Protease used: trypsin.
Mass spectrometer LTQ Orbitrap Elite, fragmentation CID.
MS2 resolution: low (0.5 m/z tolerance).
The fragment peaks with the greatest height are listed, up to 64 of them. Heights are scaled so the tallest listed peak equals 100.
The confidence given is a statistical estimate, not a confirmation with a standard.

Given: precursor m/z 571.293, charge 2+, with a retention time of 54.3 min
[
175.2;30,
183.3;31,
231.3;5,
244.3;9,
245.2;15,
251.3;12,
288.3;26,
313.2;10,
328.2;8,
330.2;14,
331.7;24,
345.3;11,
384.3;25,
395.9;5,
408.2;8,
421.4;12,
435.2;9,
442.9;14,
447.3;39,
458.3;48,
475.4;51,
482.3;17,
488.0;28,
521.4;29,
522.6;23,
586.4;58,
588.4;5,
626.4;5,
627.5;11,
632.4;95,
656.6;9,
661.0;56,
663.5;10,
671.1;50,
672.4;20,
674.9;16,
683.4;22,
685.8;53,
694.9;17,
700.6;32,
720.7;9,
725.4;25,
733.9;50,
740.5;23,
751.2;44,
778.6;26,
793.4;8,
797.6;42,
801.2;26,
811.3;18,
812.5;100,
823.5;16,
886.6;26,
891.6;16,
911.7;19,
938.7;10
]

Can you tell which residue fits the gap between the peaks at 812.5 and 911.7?
The difference is 99.2, which corresponds to valine (V), residue mass 99.1.

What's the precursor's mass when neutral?
Taking the proton mass 1.00728 off the m/z and then multiplying by 2 gives 1140.571 Da.

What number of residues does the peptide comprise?
10 residues.

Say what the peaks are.
ion	m/z
y1+	175.2
b2+	231.3
y2+	288.3
y3-NH3+	328.2
b3+	330.2
y3+	345.3
y4+	482.3
y6+	683.4
b7+	797.6
y7+	812.5
y8+	911.7

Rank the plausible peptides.
VMVENSHGLR
Posterior probability: 99%

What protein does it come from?
Complement C4-A (C4A, P0C0L4), residues 176 to 185; number of other genes with the same peptide: 1.

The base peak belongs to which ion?
m/z: 812.5 | Ion: y7+ | Description: the last 7 residues (ENSHGLR), charge 1+

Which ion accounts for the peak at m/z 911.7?
Assignment for m/z 911.7: y8+, i.e. the last 8 residues (VENSHGLR), charge 1+.

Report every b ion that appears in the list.
b2, b3 and b7.